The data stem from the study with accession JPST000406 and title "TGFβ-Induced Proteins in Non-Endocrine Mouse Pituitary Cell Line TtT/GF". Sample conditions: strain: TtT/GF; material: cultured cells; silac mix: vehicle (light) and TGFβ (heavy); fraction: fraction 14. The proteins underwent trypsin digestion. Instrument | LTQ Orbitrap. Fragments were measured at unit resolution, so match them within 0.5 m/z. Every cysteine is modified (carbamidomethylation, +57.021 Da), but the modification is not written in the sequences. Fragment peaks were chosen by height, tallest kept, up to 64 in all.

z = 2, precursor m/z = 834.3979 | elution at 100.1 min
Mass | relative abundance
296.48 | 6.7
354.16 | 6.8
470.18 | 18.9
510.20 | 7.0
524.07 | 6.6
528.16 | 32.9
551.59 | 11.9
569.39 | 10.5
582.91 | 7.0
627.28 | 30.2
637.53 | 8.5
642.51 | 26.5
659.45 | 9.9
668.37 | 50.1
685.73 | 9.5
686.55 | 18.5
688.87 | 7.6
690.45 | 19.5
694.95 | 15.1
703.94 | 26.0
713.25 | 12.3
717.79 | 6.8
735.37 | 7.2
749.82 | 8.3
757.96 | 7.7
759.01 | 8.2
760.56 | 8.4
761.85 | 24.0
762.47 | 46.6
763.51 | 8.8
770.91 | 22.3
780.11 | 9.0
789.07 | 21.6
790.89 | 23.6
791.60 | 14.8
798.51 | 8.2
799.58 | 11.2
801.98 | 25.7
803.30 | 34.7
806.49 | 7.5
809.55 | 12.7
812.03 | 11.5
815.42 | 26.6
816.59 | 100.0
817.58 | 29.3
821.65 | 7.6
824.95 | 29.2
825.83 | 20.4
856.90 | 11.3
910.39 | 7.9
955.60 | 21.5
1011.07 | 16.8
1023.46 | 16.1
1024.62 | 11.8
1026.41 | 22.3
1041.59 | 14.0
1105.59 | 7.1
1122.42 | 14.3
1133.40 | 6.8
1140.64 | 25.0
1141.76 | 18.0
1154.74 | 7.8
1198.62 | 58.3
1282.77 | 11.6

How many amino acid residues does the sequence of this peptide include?
Number of residues: 15.

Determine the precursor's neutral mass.
Neutral mass = 2 × (m/z − 1.00728) = 1666.781 Da.

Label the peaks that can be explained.
  528.16 y4
  627.28 y5
  955.60 y8
  1026.41 y9
  1198.62 y11
  668.37 y12²⁺
  703.94 y13²⁺
  470.18 b4
  713.25 b7
  1041.59 b10
  1140.64 b11
  910.39 b9-H2O
  1023.46 b10-H2O
  1122.42 b11-H2O
  1024.62 b10-H2O M+1

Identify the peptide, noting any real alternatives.
FNAHGDANTIVCNTK[Label:13C(6)]
P(correct): 0.99

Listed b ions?
b4, b7, b10 and b11.

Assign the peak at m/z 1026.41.
Ion: y9. m/z: 1026.41. Corresponds to the last 9 residues (ANTIVCNTK), charge 1+.

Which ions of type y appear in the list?
y4, y5, y8, y9, y11, y12 and y13.

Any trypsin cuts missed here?
Missed cleavages: none.